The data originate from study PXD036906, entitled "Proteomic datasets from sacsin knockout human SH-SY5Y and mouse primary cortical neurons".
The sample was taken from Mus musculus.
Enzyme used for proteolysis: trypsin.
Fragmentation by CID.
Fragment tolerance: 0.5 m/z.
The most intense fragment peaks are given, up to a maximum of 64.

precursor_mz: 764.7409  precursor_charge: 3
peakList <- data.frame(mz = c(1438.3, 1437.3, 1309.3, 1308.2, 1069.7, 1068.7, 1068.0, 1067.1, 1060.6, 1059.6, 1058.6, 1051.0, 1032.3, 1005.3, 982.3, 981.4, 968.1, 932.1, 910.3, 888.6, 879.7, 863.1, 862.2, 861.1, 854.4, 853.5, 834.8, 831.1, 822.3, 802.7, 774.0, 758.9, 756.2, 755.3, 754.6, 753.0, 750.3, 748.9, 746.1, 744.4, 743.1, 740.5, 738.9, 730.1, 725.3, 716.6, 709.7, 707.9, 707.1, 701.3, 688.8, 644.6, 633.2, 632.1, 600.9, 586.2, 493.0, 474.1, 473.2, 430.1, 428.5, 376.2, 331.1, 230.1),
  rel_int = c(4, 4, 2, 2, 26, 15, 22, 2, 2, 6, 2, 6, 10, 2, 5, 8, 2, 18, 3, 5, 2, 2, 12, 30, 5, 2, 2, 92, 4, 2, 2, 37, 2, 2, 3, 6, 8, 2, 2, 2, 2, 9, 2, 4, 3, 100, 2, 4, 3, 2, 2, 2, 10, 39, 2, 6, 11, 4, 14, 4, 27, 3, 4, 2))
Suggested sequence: (tmt)-TVSDGGDGSSSEEIRIPK(tmt)
Estimated confidence: secure
Competing matches: n/a
Calculated mass: 2291.2011 Da
Error: -0.1 ppm
Share of listed intensity explained: 71%
Protein: Contactin-6 (Cntn6, Q9JMB8)
Protein positions: 976-993
Peak labels: 376.2 (y1+), 473.2 (y2+), 586.2 (y3+), 428.5 (y5++), 493.0 (y6++), 716.6 (y11++), 831.1 (y14++), 888.6 (y15++), 932.1 (y16++), 981.4 (y17++), 331.1 (b1+), 430.1 (b2+), 632.1 (b4+), 746.1 (b6+), 861.1 (b7+), 1005.3 (b9+), 1437.3 (b13+), 910.3 (b16++), 725.3 (y4-NH3+), 758.9 (precursor-H2O+++), 474.1 (y2+ isotope), 633.2 (b4+ isotope), 862.2 (b7+ isotope), 1438.3 (b13+ isotope)